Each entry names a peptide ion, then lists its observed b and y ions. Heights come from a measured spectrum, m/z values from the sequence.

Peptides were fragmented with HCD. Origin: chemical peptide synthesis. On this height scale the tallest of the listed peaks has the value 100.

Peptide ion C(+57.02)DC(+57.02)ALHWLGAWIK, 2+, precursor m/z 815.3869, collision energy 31
{147.113, 81.0} <y1+>
{260.197, 58.0} <y2+>
{276.065, 16.0} <b2+>
{436.096, 43.0} <b3+>
{446.276, 16.0} <y3+>
{507.133, 36.0} <b4+>
{557.234, 16.0} <b9++>
{574.335, 50.0} <y5+>
{677.858, 41.0} <y11++>
{687.419, 48.0} <y6+>
{757.276, 66.0} <b6+>
{873.498, 82.0} <y7+>
{1010.557, 100.0} <y8+>
{1056.439, 15.0} <b8+>
{1113.460, 16.0} <b9+>
{1123.641, 14.0} <y9+>
{1184.498, 82.0} <b10+>
{1194.678, 16.0} <y10+>
{1370.577, 55.0} <b11+>

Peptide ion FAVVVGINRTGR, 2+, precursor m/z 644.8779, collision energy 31
{175.119, 50.0} <y1+>
{219.113, 75.0} <b2+>
{318.181, 100.0} <b3+>
{417.250, 50.0} <b4+>
{535.825, 25.0} <y10++>
{773.438, 25.0} <y7+>

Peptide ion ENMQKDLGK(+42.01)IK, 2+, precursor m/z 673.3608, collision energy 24
{147.113, 49.0} <y1+>
{244.093, 53.0} <b2+>
{260.197, 41.0} <y2+>
{375.133, 24.0} <b3+>
{430.302, 12.0} <y3+>
{486.298, 9.0} <y8++>
{487.324, 44.0} <y4+>
{503.192, 16.0} <b4+>
{543.766, 19.0} <b9++>
{551.818, 96.0} <y9++>
{600.308, 13.0} <b10++>
{600.408, 80.0} <y5+>
{608.840, 92.0} <y10++>
{631.287, 7.0} <b5+>
{715.435, 100.0} <y6+>
{746.314, 49.0} <b6+>
{843.530, 79.0} <y7+>
{859.398, 11.0} <b7+>
{916.419, 7.0} <b8+>
{971.588, 42.0} <y8+>
{1086.525, 25.0} <b9+>
{1199.609, 24.0} <b10+>

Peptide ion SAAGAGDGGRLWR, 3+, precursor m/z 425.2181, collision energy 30
{159.076, 31.0} <b2+>
{175.119, 12.0} <y1+>
{230.114, 3.0} <b3+>
{361.198, 2.0} <y2+>
{372.717, 43.0} <y6++>
{430.230, 3.0} <y7++>
{458.741, 12.0} <y8++>
{474.282, 3.0} <y3+>
{494.260, 15.0} <y9++>
{522.770, 65.0} <y10++>
{550.268, 2.0} <b12++>
{558.289, 100.0} <y11++>
{593.807, 6.0} <y12++>
{913.449, 2.0} <b11+>

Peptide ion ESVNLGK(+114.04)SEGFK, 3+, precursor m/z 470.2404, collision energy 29
{147.113, 25.0} <y1+>
{217.082, 7.0} <b2+>
{284.142, 3.0} <y5++>
{294.181, 8.0} <y2+>
{351.203, 34.0} <y3+>
{405.211, 50.0} <y6++>
{430.193, 3.0} <b4+>
{433.722, 40.0} <y7++>
{465.238, 3.0} <b8++>
{480.245, 20.0} <y4+>
{490.264, 42.0} <y8++>
{529.759, 8.0} <b9++>
{547.285, 18.0} <y9++>
{558.270, 2.0} <b10++>
{567.277, 100.0} <y5+>
{596.820, 5.0} <y10++>
{640.336, 2.0} <y11++>
{809.415, 17.0} <y6+>
{866.437, 48.0} <y7+>
{929.469, 5.0} <b8+>
{979.521, 9.0} <y8+>
{1093.564, 4.0} <y9+>

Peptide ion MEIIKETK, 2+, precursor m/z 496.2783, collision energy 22
{248.160, 66.7} <y2+>
{261.090, 100.0} <b2+>
{618.382, 66.7} <y5+>
{731.466, 100.0} <y6+>
{744.396, 66.7} <b6+>

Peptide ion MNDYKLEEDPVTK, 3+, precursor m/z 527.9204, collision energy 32
{147.113, 40.0} <y1+>
{222.644, 9.0} <y4++>
{246.091, 15.0} <b2+>
{248.160, 68.0} <y2+>
{280.158, 3.0} <y5++>
{347.229, 6.0} <y3+>
{361.118, 9.0} <b3+>
{444.282, 100.0} <y4+>
{529.790, 16.0} <y9++>
{559.309, 13.0} <y5+>
{569.740, 2.0} <b9++>
{611.322, 30.0} <y10++>
{668.835, 26.0} <y11++>
{688.351, 16.0} <y6+>
{725.857, 59.0} <y12++>
{765.360, 2.0} <b6+>
{817.394, 29.0} <y7+>
{894.403, 4.0} <b7+>
{930.478, 41.0} <y8+>
{1058.573, 9.0} <y9+>
{1138.472, 3.0} <b9+>
{1221.636, 2.0} <y10+>

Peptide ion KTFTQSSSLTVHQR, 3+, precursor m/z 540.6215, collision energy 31
{175.119, 17.9} <y1+>
{220.622, 34.7} <y3++>
{230.150, 7.4} <b2+>
{270.156, 13.7} <y4++>
{303.178, 25.3} <y2+>
{303.666, 3.2} <b5++>
{320.680, 24.2} <y5++>
{347.182, 3.2} <b6++>
{377.218, 13.7} <b3+>
{420.738, 9.5} <y7++>
{440.236, 91.6} <y3+>
{464.254, 4.2} <y8++>
{478.266, 3.2} <b4+>
{490.756, 3.2} <b9++>
{507.770, 13.7} <y9++>
{539.305, 64.2} <y4+>
{541.280, 100.0} <b10++>
{571.799, 12.6} <y10++>
{606.325, 8.4} <b5+>
{622.323, 31.6} <y11++>
{640.353, 96.8} <y5+>
{659.344, 3.2} <b12++>
{693.357, 5.3} <b6+>
{695.857, 32.6} <y12++>
{746.381, 41.0} <y13++>
{753.437, 22.1} <y6+>
{780.389, 8.4} <b7+>
{840.469, 23.2} <y7+>
{867.421, 28.4} <b8+>
{927.501, 17.9} <y8+>
{980.505, 11.6} <b9+>
{1014.533, 21.0} <y9+>
{1081.552, 8.4} <b10+>
{1142.591, 6.3} <y10+>
{1180.621, 4.2} <b11+>
{1243.639, 4.2} <y11+>

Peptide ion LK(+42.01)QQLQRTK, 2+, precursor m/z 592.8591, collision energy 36
{147.113, 4.0} <y1+>
{248.160, 5.0} <y2+>
{284.197, 44.0} <b2+>
{387.235, 2.0} <y6++>
{404.262, 14.0} <y3+>
{412.255, 9.0} <b3+>
{451.264, 3.0} <y7++>
{532.320, 23.0} <y4+>
{536.317, 28.0} <y8++>
{540.314, 5.0} <b4+>
{645.404, 30.0} <y5+>
{653.398, 1.0} <b5+>
{773.463, 49.0} <y6+>
{901.521, 100.0} <y7+>
{937.558, 3.0} <b7+>
{1071.627, 8.0} <y8+>